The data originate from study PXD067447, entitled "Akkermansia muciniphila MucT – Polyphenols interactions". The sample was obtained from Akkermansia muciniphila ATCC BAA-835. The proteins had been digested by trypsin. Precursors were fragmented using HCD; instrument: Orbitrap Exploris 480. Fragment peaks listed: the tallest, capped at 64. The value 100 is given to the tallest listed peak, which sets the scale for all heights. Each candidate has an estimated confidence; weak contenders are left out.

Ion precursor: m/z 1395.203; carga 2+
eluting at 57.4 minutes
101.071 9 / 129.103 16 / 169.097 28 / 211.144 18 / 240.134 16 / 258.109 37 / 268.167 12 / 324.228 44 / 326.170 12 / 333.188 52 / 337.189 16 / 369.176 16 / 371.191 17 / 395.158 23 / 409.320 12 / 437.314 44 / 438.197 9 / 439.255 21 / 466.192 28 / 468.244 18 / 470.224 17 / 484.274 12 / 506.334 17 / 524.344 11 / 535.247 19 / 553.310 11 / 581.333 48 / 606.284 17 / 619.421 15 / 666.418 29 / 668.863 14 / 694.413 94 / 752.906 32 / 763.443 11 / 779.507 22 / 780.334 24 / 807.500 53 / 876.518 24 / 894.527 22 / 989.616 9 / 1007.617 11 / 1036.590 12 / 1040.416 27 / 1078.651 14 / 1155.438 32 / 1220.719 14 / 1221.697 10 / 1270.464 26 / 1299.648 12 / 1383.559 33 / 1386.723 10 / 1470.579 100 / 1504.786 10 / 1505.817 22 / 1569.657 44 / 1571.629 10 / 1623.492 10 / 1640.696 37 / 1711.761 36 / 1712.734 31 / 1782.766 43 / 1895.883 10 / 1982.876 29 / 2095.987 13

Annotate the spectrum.
mz,ion
333.188,y3 +GTR
535.247,y5 +SD
606.284,y6 +A
780.334,y8 +AC
1040.416,y10 +ME
1155.438,y11 +D
1270.464,y12 +D
1383.559,y13 +L
1470.579,y14 +S
1569.657,y15 +V
1640.696,y16 +A
1782.766,y18 +AA
1982.876,y20 +SI
2095.987,y21 +I
258.109,b3 +GAE
371.191,b4 +L
468.244,b5 +P
581.333,b6 +L
694.413,b7 +L
807.500,b8 +I
894.527,b9 +S
1007.617,b10 +I
1078.651,b11 +A
1220.719,b13 +AA
876.518,b9-18
989.616,b10-18
101.071,a2
666.418,a7
779.507,a8
211.144,int LP
324.228,int LPL
437.314,int LPLL
524.344,int PLLIS

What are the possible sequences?
* GAELPLLISIAAAVSLDDMEACASDGTR (confidence 0.90)

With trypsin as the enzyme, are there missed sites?
Count: 0.

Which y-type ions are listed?
y3, y5, y6, y8, y10, y11, y12, y13, y14, y15, y16, y18, y20 and y21.